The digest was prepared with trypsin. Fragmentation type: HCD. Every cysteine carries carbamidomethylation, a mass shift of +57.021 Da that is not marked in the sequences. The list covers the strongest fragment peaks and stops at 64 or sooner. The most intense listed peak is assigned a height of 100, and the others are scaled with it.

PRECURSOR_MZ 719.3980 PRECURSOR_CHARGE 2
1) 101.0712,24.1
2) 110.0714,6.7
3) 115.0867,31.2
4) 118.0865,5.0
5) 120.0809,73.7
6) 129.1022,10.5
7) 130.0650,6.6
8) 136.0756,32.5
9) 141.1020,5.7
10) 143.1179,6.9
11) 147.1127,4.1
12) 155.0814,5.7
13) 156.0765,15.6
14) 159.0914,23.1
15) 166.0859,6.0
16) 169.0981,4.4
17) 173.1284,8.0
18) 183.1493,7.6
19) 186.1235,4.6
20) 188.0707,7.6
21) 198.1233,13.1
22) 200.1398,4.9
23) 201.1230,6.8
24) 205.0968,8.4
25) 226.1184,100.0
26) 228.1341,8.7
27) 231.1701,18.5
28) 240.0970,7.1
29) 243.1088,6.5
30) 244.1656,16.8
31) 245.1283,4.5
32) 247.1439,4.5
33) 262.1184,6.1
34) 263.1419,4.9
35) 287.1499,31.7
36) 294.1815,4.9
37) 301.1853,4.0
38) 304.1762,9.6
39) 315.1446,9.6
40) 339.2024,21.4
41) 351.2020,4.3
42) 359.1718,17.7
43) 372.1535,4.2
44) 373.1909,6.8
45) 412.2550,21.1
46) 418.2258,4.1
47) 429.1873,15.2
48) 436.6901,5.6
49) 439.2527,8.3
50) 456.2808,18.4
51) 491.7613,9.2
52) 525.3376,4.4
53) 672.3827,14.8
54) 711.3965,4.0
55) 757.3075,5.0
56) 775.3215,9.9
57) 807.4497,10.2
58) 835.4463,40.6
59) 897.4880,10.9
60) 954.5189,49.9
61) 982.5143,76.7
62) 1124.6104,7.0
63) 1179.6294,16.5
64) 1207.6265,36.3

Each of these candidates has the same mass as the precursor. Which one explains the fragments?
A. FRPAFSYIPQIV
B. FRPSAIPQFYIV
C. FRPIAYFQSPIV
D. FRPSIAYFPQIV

D - FRPSIAYFPQIV. Totals of matched b and y ions: 7 for A, 6 for B, 4 for C and 10 for D.

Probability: 99%
Peak annotations:
ion	m/z
imm Q	101.0712
y1	118.0865
imm F	120.0809
imm Y	136.0756
y2	231.1701
b2-NH3	287.1499
b2	304.1762
internal-PQI	339.2024
b7²⁺	418.2258
y4-NH3	439.2527
y4	456.2808
b8²⁺	491.7613
b6	672.3827
a7	807.4497
b7	835.4463
a8	954.5189
b8	982.5143
a10	1179.6294
b10	1207.6265